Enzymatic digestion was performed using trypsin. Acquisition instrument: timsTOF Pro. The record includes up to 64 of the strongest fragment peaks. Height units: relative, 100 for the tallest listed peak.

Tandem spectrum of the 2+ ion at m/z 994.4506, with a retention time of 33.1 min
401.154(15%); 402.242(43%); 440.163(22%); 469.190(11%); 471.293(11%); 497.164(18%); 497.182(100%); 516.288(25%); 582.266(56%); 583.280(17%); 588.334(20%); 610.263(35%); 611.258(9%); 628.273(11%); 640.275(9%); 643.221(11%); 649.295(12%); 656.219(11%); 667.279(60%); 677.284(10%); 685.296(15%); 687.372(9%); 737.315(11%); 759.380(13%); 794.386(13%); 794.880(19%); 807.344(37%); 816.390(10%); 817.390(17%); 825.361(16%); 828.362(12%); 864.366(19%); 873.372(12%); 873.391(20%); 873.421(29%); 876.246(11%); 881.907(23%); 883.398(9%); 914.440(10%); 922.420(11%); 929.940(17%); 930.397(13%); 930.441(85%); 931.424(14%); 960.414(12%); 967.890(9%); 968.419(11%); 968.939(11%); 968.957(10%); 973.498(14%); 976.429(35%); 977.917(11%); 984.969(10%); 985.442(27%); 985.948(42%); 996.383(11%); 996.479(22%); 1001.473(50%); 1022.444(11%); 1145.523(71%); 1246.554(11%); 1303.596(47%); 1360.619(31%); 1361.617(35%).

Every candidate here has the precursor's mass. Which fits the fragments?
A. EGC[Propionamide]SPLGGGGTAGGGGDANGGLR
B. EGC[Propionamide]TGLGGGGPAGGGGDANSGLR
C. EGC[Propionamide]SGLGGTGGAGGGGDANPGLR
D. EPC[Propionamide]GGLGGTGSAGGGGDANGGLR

Which one? D, EPC[Propionamide]GGLGGTGSAGGGGDANGGLR.

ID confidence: near certain
Assigned peaks:
401.154 b(3)
402.242 y(4)
440.163 b(4)-18
497.182 b(5)-18
516.288 y(5)
610.263 b(6)-18
628.273 b(6)
667.279 b(7)-18
685.296 b(7)
759.380 y(8)
794.386 y(20)(2+)
794.880 y(20)(2+)+i
816.390 y(9)
825.361 b(9)-18
873.421 y(10)
929.940 y(22)(2+)
930.441 y(11)
985.442 p-18(2+)
985.948 p-17(2+)
1001.473 y(12)
1145.523 y(14)
1246.554 y(15)
1303.596 y(16)
1360.619 y(17)
1361.617 y(17)+i